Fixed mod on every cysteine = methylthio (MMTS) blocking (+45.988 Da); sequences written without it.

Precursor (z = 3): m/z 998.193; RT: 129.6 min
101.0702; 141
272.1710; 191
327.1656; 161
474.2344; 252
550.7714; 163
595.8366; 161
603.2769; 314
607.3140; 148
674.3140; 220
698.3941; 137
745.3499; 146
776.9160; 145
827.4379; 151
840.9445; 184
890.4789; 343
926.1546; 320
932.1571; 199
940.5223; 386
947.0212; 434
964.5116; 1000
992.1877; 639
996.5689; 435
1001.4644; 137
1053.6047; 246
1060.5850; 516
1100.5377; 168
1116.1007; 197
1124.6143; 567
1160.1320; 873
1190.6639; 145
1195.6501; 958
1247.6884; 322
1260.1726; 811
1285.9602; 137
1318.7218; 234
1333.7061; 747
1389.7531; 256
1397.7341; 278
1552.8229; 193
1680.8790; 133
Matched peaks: y2 +PR (272.1710); y7 (698.3941); y8 +E (827.4379); y9 +L (940.5223); y10 +I (1053.6047); y11 +H (1190.6639); y11++ (595.8366); y12 +G (1247.6884); y13 +A (1318.7218); y14 +A (1389.7531); y15 +Y (1552.8229); y15++ (776.9160); y16 +Q (1680.8790); y16++ (840.9445); y17++ +V (890.4789); y18++ +I (947.0212); y20++ +QV (1060.5850); y21++ +Q (1124.6143); y22++ +A (1160.1320); y23++ +A (1195.6501); y24++ +E (1260.1726); y25++ +F (1333.7061); y26++ +Q (1397.7341); y26+++ (932.1571); y27+++ +P (964.5116); b3 +TPQ (327.1656); b4 +F (474.2344); b5 +E (603.2769); b6 +A (674.3140); b7 +A (745.3499); b9 +QQ (1001.4644); b10 +V (1100.5377); y21-NH3++ (1116.1007); p-H2O+++ (992.1877); imm. Q (101.0702)
Proposed sequence: TPQFEAAQQVIVQYAAGHILEAQAGVPR (prob. 0.98)
Intensity explained: 91%
Cleavages seen: 22 of 27
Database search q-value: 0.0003
Neutral mass: 2991.557 Da

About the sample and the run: Digested with trypsin. Instrument | LTQ Orbitrap Elite.